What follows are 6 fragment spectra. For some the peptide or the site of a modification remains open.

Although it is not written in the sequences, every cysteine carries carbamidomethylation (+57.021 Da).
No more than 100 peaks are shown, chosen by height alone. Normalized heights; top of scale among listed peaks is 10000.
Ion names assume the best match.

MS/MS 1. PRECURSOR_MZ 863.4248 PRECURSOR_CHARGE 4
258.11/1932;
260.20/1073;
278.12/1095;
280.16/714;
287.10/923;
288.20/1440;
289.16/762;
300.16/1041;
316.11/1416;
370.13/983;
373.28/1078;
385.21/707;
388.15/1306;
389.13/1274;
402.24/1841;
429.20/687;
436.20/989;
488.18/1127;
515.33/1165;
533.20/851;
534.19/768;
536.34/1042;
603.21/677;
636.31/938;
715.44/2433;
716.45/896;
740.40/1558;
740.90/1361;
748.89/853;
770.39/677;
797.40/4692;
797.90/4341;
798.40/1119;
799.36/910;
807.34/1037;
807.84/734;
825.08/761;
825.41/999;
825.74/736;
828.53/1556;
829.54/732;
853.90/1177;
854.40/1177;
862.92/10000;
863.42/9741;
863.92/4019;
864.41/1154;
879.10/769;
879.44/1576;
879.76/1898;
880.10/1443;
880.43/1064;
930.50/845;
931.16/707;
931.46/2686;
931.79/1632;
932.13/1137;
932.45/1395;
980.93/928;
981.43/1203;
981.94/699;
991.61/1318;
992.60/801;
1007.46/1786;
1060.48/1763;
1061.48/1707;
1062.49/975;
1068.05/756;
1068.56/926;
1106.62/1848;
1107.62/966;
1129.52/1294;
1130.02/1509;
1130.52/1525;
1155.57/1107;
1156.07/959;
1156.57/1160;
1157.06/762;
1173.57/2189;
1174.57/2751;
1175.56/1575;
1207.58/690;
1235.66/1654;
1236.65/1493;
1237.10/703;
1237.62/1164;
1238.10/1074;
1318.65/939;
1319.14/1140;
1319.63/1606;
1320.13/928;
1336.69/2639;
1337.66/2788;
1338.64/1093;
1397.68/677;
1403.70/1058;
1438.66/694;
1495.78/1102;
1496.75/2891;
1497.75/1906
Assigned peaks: no assignments
Peptide candidates: unknown

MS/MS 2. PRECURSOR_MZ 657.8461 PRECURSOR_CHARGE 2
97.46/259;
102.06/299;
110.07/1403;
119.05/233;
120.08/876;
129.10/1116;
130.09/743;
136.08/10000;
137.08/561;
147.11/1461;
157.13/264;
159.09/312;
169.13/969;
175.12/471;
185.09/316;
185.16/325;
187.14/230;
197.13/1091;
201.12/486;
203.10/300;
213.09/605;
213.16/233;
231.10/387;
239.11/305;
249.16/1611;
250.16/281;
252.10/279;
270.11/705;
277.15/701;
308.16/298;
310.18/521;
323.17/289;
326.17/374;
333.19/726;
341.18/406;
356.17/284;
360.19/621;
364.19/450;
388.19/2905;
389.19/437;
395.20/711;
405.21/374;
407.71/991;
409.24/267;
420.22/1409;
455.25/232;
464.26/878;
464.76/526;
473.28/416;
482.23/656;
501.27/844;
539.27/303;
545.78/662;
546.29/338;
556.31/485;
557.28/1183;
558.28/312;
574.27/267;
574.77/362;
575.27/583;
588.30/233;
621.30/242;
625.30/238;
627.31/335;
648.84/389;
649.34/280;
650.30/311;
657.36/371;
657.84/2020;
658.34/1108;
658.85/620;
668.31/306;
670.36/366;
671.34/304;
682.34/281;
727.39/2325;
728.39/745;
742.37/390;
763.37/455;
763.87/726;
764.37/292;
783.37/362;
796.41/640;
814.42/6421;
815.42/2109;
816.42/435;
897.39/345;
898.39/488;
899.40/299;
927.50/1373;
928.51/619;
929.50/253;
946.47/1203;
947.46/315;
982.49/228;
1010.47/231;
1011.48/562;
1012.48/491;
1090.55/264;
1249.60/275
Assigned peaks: no assignments
Peptide candidates: unknown

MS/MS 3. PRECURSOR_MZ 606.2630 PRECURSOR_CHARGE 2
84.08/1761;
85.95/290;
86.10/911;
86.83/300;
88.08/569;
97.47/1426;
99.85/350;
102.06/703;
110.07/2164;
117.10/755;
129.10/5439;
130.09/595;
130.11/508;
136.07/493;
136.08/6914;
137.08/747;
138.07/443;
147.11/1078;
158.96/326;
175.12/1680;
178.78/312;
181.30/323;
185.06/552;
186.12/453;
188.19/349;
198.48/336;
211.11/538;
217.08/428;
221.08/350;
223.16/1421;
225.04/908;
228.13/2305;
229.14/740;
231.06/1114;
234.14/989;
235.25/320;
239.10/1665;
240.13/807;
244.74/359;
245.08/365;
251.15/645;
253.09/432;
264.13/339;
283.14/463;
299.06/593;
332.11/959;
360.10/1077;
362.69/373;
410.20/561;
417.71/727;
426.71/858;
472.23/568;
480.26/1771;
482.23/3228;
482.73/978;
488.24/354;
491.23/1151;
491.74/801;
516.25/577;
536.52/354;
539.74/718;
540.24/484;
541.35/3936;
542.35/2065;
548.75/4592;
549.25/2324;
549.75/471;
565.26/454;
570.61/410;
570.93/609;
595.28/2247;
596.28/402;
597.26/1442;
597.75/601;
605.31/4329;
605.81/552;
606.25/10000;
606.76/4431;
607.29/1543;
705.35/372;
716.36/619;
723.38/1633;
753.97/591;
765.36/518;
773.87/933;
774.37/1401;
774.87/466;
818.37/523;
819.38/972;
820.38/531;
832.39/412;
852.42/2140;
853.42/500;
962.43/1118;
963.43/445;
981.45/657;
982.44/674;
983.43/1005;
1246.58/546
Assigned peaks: y1 +K at 147.11; y6 at 765.36; y7 +S at 852.42; y7²⁺ at 426.71; y8 +E at 981.45; y8²⁺ at 491.23; y1-H2O at 129.10; b8²⁺ or y8-H2O²⁺ at 482.23; immonium H at 110.07; immonium Y at 136.08; y7 13C at 853.42
Peptide candidates:
- QTESCGYHTK at M+1: 0.95

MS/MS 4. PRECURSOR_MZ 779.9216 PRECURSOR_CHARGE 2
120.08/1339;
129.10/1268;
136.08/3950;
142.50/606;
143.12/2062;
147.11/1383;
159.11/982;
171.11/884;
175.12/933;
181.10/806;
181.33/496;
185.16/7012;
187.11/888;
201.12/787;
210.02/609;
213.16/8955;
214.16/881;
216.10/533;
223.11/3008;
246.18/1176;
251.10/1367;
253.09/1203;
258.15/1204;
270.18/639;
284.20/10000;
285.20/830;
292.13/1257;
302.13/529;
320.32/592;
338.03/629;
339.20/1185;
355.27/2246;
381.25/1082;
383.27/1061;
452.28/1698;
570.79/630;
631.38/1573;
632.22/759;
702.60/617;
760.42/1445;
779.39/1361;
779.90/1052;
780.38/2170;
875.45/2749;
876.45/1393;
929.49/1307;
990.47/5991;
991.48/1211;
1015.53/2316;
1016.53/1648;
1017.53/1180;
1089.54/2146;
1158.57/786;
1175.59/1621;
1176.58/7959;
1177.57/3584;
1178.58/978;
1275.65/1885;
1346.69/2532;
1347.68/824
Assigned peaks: no assignments
Peptide candidates: unidentified

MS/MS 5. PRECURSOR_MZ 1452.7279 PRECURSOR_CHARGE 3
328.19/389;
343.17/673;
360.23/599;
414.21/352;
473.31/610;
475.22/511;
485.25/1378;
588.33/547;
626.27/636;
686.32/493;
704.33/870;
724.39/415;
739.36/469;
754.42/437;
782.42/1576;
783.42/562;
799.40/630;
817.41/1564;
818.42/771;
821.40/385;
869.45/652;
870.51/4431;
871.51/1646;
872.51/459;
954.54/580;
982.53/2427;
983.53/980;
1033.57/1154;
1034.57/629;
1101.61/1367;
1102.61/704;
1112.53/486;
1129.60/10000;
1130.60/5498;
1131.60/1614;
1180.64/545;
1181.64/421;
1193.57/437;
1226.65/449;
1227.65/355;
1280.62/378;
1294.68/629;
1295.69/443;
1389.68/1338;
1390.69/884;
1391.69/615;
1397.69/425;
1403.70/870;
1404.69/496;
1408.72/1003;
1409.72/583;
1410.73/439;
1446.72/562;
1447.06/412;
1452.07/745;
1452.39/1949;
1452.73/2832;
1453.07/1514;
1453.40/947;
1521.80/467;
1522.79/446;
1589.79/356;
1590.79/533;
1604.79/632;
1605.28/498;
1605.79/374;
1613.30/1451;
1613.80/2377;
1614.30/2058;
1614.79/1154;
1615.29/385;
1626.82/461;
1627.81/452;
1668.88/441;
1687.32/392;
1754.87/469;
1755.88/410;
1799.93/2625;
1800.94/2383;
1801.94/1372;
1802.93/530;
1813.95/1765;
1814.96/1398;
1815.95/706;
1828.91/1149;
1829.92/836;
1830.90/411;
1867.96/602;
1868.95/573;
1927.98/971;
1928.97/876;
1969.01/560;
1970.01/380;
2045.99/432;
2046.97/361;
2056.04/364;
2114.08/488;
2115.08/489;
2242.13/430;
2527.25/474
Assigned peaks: no assignments
Peptide candidates: unknown

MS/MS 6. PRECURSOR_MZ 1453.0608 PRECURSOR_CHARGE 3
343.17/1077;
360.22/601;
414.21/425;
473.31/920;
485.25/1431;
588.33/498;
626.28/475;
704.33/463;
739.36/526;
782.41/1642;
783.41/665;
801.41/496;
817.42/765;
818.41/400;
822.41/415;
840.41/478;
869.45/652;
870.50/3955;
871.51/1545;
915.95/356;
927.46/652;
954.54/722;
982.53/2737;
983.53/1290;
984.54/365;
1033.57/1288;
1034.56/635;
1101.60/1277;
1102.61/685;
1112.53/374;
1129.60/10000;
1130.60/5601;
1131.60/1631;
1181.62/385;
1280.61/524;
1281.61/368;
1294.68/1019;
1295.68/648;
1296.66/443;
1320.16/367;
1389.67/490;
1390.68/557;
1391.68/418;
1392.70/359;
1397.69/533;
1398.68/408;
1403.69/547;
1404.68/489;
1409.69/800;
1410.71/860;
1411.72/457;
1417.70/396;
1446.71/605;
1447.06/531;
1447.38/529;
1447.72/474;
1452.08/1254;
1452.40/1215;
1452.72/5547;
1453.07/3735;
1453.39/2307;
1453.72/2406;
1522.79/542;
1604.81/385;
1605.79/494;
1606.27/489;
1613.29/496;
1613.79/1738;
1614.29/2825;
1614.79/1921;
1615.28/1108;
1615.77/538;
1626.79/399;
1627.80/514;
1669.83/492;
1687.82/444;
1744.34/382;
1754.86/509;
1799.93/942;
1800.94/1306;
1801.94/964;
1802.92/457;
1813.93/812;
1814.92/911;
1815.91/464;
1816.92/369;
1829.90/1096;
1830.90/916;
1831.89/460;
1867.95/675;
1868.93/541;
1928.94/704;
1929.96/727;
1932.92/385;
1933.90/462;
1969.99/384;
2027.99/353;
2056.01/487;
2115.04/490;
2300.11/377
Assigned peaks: no assignments
Peptide candidates: not identified

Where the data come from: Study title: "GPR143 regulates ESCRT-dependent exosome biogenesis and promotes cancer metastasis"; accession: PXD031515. Sample source (organism): Homo sapiens. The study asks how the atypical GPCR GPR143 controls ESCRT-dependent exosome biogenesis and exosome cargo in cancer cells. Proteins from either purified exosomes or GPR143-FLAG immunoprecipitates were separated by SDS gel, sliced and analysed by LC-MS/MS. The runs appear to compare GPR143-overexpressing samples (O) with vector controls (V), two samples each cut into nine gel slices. Source instrument: Q Exactive. MS2 resolution: low (0.5 m/z tolerance).